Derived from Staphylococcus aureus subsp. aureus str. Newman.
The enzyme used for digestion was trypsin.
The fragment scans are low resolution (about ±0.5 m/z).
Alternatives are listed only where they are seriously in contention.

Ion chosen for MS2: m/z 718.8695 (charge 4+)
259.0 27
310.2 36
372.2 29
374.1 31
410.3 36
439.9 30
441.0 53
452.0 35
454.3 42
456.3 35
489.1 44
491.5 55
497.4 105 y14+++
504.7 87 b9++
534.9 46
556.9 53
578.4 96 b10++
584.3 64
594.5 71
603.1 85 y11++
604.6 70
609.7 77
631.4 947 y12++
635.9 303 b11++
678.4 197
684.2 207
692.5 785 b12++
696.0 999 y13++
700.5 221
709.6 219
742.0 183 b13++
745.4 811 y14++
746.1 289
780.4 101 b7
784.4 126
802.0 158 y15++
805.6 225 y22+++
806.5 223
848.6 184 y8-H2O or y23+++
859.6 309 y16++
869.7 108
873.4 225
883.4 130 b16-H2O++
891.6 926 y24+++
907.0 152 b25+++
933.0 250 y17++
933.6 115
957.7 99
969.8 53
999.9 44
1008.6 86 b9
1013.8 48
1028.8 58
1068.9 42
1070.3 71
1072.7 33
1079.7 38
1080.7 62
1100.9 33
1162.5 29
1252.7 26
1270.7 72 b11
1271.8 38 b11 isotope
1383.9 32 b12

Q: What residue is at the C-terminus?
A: K, lysine.

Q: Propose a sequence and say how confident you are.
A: SLEEGQK[Label:13C(6)15N(2)]VEFDIVEGDR[Label:13C(6)15N(4)]GEQAANVVK[Label:13C(6)15N(2)] - 99%

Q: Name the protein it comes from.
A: Cold shock protein CspA (cspC, A0A0H3K7M2), residues 40 to 65.

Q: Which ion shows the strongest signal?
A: m/z 696.0, ion y13++, the last 13 residues (EGDRGEQAANVVK), charge 2+.